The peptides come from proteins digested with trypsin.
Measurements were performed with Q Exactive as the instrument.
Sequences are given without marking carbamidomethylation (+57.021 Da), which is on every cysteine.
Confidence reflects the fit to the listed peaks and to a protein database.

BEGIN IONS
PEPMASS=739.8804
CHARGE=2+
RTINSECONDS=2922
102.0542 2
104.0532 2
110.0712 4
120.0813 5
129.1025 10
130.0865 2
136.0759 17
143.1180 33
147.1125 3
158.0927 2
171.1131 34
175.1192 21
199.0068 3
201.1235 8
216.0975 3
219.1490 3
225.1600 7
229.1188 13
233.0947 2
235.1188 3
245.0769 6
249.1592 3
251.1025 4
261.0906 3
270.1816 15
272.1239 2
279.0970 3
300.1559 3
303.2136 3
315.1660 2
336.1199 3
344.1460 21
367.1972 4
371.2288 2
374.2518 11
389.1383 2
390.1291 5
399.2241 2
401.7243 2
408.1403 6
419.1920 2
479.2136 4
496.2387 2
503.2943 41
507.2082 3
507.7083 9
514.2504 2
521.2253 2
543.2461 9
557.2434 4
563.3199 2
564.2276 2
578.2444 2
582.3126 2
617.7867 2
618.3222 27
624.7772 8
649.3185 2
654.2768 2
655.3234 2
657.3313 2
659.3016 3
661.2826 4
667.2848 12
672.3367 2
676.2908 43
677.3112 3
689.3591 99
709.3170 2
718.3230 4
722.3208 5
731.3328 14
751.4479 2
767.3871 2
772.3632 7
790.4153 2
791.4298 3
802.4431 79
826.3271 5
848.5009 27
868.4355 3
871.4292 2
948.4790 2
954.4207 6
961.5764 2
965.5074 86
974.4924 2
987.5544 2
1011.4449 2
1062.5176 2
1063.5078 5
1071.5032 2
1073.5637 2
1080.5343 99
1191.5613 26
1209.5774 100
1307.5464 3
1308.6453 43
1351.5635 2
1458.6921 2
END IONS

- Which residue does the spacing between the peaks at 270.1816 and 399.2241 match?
  Gap: 129.0425 | Match: glutamate (E) | Residue mass: 129.0426

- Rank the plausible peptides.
  1. GIVEDYIADEAKR, probability 99%

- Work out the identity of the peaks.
  y1 175.1192; y2 303.2136; y3 374.2518; y4 503.2943; y5 618.3222; y6 689.3591; y7 802.4431; y7^2 401.7243; y8 965.5074; y9 1080.5343; y10 1209.5774; y11 1308.6453; b2 171.1131; b3 270.1816; b4 399.2241; b5 514.2504; b6 677.3112; y1-NH3 158.0927; y6-NH3 672.3367; y8-NH3 948.4790; y9-H2O 1062.5176; y9-NH3 1063.5078; y10-H2O 1191.5613; b5-H2O 496.2387; b6-H2O 659.3016; a2 143.1180; a4 371.2288; a6 649.3185; int(VE-CO) 201.1235; int(VE) 229.1188; int(ED) 245.0769; int(DY-CO) 251.1025; int(DY) 279.0970; int(IAD) 300.1559; int(VED) 344.1460; int(EDY-H2O) 390.1291; int(EDY) 408.1403; int(VEDY) 507.2082; int(EDYI) 521.2253; imm. E 102.0542; imm. Y 136.0759

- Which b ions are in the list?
  b2, b3, b4, b5 and b6.

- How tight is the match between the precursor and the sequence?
  Using the theoretical m/z of 739.8779, one obtains an error of +3.4 ppm.